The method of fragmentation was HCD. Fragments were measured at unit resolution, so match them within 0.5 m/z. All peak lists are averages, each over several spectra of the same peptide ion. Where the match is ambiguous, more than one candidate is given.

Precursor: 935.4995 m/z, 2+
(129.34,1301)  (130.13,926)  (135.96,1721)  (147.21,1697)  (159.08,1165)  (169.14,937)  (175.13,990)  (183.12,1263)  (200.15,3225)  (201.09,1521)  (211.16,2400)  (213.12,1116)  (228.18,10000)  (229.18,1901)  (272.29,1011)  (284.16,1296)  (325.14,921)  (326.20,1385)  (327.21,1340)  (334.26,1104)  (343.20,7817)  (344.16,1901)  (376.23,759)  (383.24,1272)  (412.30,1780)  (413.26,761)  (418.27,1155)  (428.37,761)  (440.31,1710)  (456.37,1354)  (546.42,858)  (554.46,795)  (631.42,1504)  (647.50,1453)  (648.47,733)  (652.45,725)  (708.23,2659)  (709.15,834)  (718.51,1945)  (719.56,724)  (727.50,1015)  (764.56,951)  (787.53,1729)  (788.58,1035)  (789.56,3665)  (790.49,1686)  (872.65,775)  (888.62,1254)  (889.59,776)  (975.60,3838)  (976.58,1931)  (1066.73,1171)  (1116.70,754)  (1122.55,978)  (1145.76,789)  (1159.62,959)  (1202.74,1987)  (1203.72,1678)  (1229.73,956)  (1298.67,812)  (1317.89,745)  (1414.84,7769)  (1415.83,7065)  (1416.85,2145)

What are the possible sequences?
NLDLPDGGISVAATQSAIK (prob. 98%)

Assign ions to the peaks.
| m/z | ion |
|---|---|
| 228.18 | b2 |
| 343.20 | b3 |
| 1414.84 | y15 |
| 1415.83 | y15 isotope |
| 975.60 | y10 |
| 789.56 | y8 |
| 200.15 | a2 |
| 211.16 | b2-17 |
| 1202.74 | y13 |
| 718.51 | y7 |
| 976.58 | y10 isotope |
| 147.21 | y1 |
| 790.49 | y8 isotope |
| 1203.72 | y13 isotope |
| 647.50 | y6 |
| 326.20 | b3-17 |
| 456.37 | b4 |
| 888.62 | y9 |
| 418.27 | y4 |
| 764.56 | y16^2+ or b8-18 |
| 325.14 | b3-18 |
| 546.42 | y5 |
| 1145.76 | y12 |
| 889.59 | y9 isotope |
| 428.37 | a4 |
| 1317.89 | y14 |
| 648.47 | y6 isotope |
| 719.56 | y7 isotope |

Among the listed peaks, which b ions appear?
b2, b3 and b4.